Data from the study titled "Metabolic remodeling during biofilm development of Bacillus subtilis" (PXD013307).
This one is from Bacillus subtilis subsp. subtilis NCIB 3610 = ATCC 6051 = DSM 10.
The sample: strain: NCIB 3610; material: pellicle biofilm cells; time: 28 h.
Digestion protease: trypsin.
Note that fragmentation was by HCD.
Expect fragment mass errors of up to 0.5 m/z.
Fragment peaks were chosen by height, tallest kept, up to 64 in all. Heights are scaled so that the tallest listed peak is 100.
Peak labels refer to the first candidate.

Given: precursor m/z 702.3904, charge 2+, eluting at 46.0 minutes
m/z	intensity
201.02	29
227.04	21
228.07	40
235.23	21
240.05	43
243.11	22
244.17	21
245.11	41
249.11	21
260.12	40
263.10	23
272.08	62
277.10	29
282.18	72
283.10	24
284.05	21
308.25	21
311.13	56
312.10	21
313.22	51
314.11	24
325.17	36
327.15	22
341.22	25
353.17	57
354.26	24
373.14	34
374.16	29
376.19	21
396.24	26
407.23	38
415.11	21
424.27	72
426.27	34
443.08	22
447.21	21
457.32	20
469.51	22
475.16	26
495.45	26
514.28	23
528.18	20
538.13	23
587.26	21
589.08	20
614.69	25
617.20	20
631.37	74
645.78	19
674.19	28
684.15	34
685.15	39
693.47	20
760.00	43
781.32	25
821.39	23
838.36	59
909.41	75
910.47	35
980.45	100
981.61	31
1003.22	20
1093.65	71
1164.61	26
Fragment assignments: 260.12 y2 +IK | 373.14 y3 +I | 781.32 y6 +C(cam)TF | 838.36 y7 +G | 909.41 y8 +A | 980.45 y9 +A | 1093.65 y10 +L | 1164.61 y11 +A | 631.37 y12²⁺ +P | 240.05 b3 +AAP | 311.13 b4 +A | 424.27 b5 +L | 243.11 y2-NH3 | 821.39 y7-NH3 | 396.24 a5 | 693.47 p-H2O²⁺ | 910.47 y8 M+1 | 981.61 y9 M+1
Ranked matches:
* AAPALAAGC(cam)TFIIK - very strong
PTMs: carbamidomethylation on C9 | Elemental formula: C64H106N16O17S | Theoretical neutral mass: 1402.7643 Da | Precursor error: +1.4 ppm | Explained intensity: 39% | Observed mass: 1402.766 Da